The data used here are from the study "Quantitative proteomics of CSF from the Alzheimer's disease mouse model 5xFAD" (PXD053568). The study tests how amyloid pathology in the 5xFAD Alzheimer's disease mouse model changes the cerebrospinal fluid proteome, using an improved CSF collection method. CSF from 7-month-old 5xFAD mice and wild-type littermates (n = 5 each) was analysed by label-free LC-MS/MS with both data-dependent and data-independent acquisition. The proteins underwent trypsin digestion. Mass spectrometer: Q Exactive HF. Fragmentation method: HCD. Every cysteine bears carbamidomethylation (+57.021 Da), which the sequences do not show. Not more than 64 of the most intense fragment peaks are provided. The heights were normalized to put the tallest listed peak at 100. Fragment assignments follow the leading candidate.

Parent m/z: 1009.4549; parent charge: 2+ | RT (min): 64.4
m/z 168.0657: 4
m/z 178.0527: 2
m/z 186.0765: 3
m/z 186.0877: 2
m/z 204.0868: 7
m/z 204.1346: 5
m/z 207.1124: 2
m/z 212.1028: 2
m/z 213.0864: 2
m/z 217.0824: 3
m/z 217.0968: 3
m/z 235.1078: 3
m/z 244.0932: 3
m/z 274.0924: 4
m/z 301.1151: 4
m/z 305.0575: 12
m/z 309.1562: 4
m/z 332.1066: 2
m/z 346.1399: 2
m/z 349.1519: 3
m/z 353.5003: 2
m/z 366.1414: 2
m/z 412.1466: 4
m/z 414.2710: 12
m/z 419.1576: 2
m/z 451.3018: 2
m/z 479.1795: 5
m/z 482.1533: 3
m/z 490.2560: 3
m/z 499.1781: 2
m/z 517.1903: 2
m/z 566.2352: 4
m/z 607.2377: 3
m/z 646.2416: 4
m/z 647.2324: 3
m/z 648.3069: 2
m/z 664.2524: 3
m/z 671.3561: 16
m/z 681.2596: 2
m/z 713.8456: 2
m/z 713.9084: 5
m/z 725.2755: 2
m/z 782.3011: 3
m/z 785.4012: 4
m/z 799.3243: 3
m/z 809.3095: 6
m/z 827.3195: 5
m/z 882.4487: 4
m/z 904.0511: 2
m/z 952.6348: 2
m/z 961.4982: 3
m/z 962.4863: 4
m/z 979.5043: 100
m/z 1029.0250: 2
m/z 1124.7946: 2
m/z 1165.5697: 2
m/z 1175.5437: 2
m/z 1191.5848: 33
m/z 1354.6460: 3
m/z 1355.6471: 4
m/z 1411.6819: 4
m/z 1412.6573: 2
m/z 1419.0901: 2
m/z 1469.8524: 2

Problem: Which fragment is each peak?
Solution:
ion	m/z
QG internal	186.09
y2	204.13
a2	207.11
PN internal	212.10
PD internal	213.09
SE internal	217.08
b2-H2O	217.10
b2	235.11
DQ internal	244.09
DQG internal	301.12
PPN internal	309.16
SED internal	332.11
b3-H2O	346.14
QGY internal	349.15
y4	414.27
b4	479.18
y9++	490.26
b5	607.24
b6-H2O	646.24
b6-NH3	647.23
b6	664.25
y6	671.36
y7	785.40
a7	799.32
b7-H2O	809.31
b7	827.32
y8	882.45
y9-NH3	962.49
y9	979.50
y11	1191.58
y12	1354.65
y12 M+1	1355.65
y13	1411.68

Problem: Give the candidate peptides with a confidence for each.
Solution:
  FSEDQGYPDPPNPCPLGK, 0.99

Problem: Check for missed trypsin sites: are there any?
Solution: Count: 0.

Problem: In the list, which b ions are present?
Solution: b2, b4, b5, b6 and b7.